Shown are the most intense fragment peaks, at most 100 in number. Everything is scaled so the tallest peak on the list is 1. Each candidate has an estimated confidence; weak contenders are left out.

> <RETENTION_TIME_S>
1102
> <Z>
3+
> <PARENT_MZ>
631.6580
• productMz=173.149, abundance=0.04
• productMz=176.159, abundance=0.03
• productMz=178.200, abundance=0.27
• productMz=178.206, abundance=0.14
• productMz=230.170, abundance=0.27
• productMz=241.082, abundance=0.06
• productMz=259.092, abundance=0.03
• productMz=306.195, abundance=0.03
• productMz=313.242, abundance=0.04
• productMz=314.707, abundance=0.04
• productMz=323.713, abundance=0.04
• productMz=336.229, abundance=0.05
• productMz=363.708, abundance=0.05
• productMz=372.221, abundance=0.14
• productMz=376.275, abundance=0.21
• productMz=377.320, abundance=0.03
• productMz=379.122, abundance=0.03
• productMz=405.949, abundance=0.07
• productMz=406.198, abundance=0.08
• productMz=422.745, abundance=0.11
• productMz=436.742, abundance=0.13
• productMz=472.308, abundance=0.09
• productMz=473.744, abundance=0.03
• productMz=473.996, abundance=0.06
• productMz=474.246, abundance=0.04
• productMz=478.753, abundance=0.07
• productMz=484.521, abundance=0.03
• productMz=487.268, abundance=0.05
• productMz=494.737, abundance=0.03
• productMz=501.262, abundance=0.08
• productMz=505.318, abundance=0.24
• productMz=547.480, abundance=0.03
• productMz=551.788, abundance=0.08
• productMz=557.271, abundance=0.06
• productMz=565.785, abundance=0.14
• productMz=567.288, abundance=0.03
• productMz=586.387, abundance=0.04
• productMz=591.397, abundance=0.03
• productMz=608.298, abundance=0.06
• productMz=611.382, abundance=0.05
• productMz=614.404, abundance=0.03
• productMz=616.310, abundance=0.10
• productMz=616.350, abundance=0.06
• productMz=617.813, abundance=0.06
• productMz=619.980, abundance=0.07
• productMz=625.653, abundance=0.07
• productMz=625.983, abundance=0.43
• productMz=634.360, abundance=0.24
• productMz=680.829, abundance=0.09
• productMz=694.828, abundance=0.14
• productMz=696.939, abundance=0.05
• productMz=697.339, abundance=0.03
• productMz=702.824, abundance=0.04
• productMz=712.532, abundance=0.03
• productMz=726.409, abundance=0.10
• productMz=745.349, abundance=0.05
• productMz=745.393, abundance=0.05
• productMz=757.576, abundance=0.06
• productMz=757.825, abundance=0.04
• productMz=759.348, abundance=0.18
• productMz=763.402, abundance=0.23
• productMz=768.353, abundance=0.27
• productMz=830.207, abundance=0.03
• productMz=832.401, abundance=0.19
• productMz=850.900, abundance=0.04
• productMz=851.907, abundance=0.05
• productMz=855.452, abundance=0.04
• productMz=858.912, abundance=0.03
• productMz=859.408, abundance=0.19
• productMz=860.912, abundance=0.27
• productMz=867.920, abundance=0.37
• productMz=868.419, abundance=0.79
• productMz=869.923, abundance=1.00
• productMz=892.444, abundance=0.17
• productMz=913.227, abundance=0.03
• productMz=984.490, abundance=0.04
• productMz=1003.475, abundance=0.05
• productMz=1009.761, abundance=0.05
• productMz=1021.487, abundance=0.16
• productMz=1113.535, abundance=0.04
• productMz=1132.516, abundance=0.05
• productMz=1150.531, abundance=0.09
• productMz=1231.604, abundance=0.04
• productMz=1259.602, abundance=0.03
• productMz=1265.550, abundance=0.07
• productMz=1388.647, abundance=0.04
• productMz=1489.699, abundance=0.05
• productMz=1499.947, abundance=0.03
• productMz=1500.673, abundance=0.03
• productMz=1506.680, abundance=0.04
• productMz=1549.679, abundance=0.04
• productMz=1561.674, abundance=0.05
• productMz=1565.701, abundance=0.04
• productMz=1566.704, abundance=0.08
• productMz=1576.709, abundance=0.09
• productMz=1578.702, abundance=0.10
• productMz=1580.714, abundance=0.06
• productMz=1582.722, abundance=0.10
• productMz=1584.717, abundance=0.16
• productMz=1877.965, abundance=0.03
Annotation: y1 +K(tmt) at 376.275, y2 +E at 505.318, y3 +E at 634.360, y4 +E at 763.402, y5 +E at 892.444, y6 +E at 1021.487, y7 +E at 1150.531, y8 +D at 1265.550, b2 +NK(tmt) at 472.308, b3++ +R at 314.707, b4++ +D at 372.221, b5++ +E at 436.742, b6++ +E at 501.262, b7++ +E at 565.785, b8 +E at 1259.602, b9 +E at 1388.647, b9++ at 694.828, b10++ +E at 759.348, y3-H2O at 616.350, y4-H2O at 745.393, y6-H2O at 1003.475, y7-H2O at 1132.516, y9-NH3++ at 702.824, b3-NH3 at 611.382, b3-NH3++ at 306.195, b4-NH3 at 726.409, b4-NH3++ at 363.708, b5-NH3 at 855.452, b6-NH3 at 984.490, b7-NH3 at 1113.535, b7-NH3++ at 557.271, b10-NH3 at 1500.673, a8 at 1231.604, precursor-H2O+++ at 625.653, precursor-NH3+++ at 625.983, tag ion at 230.170
Call: NK(tmt)RDEEEEEEK(tmt)
Posterior probability: 0.99
Mods: a TMT 6/10/11-plex tag on K2 and a TMT 6/10/11-plex tag on K11
Chemical formula: C72[13C]8H131N19[15N]2O31
Monoisotopic mass: 1891.9529 Da
Error: -0.4 ppm
Bonds covered: 9 of 10
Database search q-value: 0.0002
Protein match: Calnexin (Canx, P35564)
Location: 536-546
Taxon: Mus musculus
Precursor neutral mass: 1891.952 Da
Order taken from the database: N1-K2

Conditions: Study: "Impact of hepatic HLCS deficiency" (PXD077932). The sample originates from Mus musculus. Recorded for this sample: run type: fraction series; material: liver; genotype: Hlcs floxed; time: 24 h fasted; tmt mix: eGFP-injected control and iCre-injected Hlcs liver knockout; fraction: 18. Protein cleavage by trypsin. Fragmentation: HCD; instrument: Orbitrap Fusion Lumos.